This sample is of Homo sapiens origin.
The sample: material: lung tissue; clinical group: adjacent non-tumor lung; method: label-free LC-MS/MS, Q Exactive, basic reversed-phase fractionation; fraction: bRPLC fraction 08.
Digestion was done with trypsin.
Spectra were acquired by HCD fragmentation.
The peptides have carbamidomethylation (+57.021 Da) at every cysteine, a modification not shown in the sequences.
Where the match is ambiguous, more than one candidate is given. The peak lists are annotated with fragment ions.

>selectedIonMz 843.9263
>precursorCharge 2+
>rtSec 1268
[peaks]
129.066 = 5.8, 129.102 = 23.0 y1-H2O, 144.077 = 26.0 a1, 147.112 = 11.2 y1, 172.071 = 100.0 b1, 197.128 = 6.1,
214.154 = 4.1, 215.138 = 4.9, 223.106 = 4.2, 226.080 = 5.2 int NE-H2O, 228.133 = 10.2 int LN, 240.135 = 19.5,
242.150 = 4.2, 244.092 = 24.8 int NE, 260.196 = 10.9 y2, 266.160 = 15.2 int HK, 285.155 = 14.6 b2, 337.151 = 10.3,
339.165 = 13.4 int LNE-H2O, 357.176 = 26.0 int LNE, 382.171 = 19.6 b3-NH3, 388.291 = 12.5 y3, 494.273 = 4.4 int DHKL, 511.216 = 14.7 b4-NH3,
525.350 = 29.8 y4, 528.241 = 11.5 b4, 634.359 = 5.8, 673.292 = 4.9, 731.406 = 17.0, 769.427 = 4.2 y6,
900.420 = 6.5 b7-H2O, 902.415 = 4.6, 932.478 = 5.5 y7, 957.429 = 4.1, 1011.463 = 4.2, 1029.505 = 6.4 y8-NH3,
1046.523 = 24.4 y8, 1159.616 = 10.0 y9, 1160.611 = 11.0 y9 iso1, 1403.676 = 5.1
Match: [Carbamyl]-QLNEINYEDHKLK [firm]
PTMs: carbamylation on the N-terminus
Monoisotopic mass: 1685.8373 Da
Share of listed intensity explained: 81%
Protein match: Complement factor B (CFB, P00751)
Protein positions: 338-350
Organism: Homo sapiens
Precursor neutral mass: 1685.838 Da
Order taken from the database: N3-E4, E8-D9